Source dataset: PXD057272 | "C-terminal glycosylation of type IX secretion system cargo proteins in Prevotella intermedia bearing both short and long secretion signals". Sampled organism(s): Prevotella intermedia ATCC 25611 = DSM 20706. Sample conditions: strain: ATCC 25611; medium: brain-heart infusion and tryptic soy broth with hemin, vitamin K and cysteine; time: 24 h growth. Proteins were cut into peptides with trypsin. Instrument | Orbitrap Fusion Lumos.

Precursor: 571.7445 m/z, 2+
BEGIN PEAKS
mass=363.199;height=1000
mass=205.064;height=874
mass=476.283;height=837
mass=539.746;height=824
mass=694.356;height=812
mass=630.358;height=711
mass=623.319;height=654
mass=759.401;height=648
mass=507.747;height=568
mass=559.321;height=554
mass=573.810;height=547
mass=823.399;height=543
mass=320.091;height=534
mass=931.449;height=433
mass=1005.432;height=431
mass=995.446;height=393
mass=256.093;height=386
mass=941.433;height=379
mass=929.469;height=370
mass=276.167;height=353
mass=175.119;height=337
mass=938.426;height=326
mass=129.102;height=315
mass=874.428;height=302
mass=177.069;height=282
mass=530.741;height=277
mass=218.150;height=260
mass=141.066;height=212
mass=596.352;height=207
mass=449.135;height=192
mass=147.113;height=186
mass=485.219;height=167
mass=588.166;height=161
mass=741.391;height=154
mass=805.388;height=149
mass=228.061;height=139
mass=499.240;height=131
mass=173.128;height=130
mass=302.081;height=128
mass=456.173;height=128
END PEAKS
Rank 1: M[+15.9949]GDEAM[+15.9949]LSTR
Confidence: very high
Modifications: oxidation on M1 and oxidation on M6
Formula: C43H75N13O19S2
Theoretical neutral mass: 1141.4744 Da
Intensity explained: 72%
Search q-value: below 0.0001
Measured neutral mass: 1141.474 Da
Residues whose order the peaks leave open: none
Explained peaks:
- y(1) +R, 175.119
- y(2) +T, 276.167
- y(3) +S, 363.199
- y(4) +L, 476.283
- y(5) +M[+15.9949], 623.319
- y(6) +A, 694.356
- y(7) +E, 823.399
- y(8) +D, 938.426
- y(9) +G, 995.446
- b(2) +M[+15.9949]G, 205.064
- b(3) +D, 320.091
- b(4) +E, 449.135
- y(5)-CH4SO, 559.321
- y(6)-CH4SO, 630.358
- y(7)-CH4SO, 759.401
- y(7)-H2O, 805.388
- y(8)-CH4SO, 874.428
- y(9)-CH4SO, 931.449
- b(2)-CH4SO, 141.066
- b(3)-CH4SO, 256.093
- b(3)-H2O, 302.081
- b(5)-CH4SO, 456.173
- a(2), 177.069
- parent-CH4SO^2, 539.746